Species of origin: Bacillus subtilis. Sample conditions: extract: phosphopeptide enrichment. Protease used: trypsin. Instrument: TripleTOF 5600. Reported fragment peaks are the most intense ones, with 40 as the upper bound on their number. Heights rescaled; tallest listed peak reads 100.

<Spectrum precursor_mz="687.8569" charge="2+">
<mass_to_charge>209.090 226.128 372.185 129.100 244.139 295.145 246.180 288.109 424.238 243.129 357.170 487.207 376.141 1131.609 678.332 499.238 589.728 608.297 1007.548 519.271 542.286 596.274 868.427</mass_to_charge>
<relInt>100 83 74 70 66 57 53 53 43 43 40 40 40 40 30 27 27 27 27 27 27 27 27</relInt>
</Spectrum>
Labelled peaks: 246.180 (y_2 +VK), 1131.609 (y_10), 372.185 (b_3 +DKQ), 487.207 (b_4 +D), 499.238 (b_9-NH3++)
Peptide: DKQDILETADVK
Conf.: 90%
PTMs: none | Formula: C58H99N15O23 | Monoisotopic mass: 1373.7038 Da | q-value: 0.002 | Order not fixed by the main ion series: D1-K2, I5-D10, V11-K12